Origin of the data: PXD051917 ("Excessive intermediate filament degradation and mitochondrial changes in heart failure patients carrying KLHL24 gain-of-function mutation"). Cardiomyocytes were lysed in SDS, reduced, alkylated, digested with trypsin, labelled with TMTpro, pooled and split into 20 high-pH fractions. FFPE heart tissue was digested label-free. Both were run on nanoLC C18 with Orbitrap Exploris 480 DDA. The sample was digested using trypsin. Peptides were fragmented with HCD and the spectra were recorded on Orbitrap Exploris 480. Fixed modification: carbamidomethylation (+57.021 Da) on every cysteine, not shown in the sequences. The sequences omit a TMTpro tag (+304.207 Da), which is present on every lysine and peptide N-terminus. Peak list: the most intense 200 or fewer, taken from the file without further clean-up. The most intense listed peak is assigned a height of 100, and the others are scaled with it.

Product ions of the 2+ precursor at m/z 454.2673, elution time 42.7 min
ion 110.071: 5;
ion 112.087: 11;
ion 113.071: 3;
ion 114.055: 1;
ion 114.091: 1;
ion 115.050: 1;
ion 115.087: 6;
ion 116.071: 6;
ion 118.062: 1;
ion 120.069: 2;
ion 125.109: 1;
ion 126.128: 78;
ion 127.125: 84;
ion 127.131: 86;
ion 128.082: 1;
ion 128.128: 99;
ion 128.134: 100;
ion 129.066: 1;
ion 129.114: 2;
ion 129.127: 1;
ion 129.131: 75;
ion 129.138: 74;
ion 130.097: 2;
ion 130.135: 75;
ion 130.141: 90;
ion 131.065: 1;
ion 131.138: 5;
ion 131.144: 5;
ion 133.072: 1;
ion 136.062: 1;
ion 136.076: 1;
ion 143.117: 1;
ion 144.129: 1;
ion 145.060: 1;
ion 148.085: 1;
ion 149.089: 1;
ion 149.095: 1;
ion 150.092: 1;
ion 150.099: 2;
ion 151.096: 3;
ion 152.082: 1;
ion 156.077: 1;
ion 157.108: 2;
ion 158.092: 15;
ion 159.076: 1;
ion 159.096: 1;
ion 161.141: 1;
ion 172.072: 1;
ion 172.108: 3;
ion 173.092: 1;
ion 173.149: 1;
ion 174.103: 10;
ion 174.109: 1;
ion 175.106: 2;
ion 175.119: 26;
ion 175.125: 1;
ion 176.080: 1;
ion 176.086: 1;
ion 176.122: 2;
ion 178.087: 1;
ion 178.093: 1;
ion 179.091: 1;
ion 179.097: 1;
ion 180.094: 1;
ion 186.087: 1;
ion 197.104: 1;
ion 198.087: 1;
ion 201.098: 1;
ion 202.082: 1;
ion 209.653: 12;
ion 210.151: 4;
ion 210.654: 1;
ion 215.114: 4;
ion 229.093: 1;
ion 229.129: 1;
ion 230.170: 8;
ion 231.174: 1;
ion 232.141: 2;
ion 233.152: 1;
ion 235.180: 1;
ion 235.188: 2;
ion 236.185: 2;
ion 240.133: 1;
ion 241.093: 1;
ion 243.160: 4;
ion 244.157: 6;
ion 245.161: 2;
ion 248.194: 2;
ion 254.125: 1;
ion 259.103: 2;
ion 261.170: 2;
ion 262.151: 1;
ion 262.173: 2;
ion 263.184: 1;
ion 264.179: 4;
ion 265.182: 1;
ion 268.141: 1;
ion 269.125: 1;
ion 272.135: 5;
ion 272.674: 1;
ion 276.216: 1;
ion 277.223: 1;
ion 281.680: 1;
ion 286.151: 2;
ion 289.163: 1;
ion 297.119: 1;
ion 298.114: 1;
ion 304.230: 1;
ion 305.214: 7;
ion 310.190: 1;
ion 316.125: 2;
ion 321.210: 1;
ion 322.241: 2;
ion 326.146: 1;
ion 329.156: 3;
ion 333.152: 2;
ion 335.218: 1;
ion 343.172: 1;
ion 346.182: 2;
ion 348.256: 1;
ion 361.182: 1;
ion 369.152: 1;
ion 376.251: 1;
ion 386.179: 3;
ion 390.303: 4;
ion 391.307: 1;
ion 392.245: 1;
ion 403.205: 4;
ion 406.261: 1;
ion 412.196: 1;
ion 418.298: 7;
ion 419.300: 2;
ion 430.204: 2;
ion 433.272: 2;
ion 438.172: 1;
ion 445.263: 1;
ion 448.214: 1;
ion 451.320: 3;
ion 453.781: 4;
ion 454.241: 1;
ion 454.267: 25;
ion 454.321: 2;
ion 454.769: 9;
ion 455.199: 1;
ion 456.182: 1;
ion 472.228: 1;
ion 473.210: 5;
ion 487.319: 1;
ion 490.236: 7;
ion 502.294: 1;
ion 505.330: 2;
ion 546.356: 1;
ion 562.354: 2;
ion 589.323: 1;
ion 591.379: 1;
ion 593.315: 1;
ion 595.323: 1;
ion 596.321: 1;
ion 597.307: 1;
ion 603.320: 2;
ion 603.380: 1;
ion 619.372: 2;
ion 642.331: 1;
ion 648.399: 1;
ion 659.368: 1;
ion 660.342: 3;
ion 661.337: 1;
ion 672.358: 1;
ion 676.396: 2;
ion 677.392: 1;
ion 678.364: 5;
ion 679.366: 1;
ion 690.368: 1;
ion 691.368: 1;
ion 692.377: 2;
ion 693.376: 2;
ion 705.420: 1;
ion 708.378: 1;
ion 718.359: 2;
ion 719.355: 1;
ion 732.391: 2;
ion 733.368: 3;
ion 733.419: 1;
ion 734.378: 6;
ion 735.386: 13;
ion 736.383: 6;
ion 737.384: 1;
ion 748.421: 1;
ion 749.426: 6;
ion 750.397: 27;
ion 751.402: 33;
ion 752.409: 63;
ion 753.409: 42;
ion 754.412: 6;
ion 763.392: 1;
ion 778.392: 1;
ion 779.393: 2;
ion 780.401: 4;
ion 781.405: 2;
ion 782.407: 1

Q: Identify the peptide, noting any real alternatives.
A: LSGGGGR 99%

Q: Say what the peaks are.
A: 175.12 y1, 232.14 y2, 289.16 y3, 346.18 y4, 403.21 y5, 490.24 y6, 418.30 b1, 505.33 b2, 562.35 b3, 619.37 b4, 676.40 b5, 733.42 b6, 157.11 y1-H2O, 158.09 y1-NH3, 215.11 y2-NH3, 272.14 y3-NH3, 329.16 y4-NH3, 386.18 y5-NH3, 472.23 y6-H2O, 473.21 y6-NH3, 487.32 b2-H2O, 390.30 a1, 591.38 a4, 648.40 a5, 705.42 a6, 445.26 precursor-H2O++, 454.27 precursor++, 172.07 int GGG, 202.08 int SGG, 229.09 int GGGG, 259.10 int SGGG, 112.09 Imm-R-NH3, 129.11 Imm-R, 305.21 cleaved tag, 126.13 tag reporter, 127.13 tag reporter, 127.13 tag reporter, 128.13 tag reporter, 128.13 tag reporter, 129.13 tag reporter, 129.13 tag reporter, 129.14 tag reporter, 130.14 tag reporter, 130.14 tag reporter, 131.14 tag reporter, 131.14 tag reporter, 159.10 y1-NH3 isotope, 391.31 a1 isotope, 419.30 b1 isotope, 454.77 precursor++ isotope

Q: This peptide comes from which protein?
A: SHC-transforming protein 1 (SHC1, P29353), residues 114 to 120.